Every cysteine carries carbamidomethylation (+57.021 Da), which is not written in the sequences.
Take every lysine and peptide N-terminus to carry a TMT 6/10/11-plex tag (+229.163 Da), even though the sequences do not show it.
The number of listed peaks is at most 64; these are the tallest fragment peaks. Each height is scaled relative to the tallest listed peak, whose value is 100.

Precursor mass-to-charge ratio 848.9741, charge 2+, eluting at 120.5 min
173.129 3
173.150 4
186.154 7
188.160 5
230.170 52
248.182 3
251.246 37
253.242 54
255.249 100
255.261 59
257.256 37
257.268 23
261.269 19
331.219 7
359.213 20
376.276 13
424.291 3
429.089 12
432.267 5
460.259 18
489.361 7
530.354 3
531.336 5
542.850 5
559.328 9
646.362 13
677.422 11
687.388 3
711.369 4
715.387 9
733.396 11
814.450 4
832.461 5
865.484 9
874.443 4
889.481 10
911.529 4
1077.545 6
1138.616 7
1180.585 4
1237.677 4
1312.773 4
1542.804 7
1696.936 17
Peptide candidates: {"ETVSSVGMGMLK": "99%"}
Modified residues: only the fixed ones; Chemical formula: C67[13C]8H131N15[15N]2O22S2; Calculated mass: 1695.9305 Da; Bond coverage: 11 of 11; Neutral mass: 1695.934 Da; Stretches of unproven order: none
Peak labels: 230.170 [tag ion] | 331.219 [a1] | 359.213 [b1] | 376.276 [y1] | 432.267 [a2] | 460.259 [b2] | 489.361 [y2] | 531.336 [a3] | 559.328 [b3] | 646.362 [b4] | 677.422 [y4] | 715.387 [b5-H2O] | 733.396 [b5] | 814.450 [b6-H2O] | 832.461 [b6] | 865.484 [y6] | 889.481 [b7] | 1077.545 [b9] | 1138.616 [y9] | 1237.677 [y10] | 1696.936 [p]

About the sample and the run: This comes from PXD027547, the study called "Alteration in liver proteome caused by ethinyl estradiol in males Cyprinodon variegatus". Taxon: Cyprinodon variegatus. The sample: run type: fraction series; material: liver; sex: male; TMT mix: 5 ethinyl estradiol 100 ng/L pools and 5 solvent control (DMSO) pools; time: 7 days exposure. enzyme=trypsin. Which instrument? LTQ Orbitrap Elite.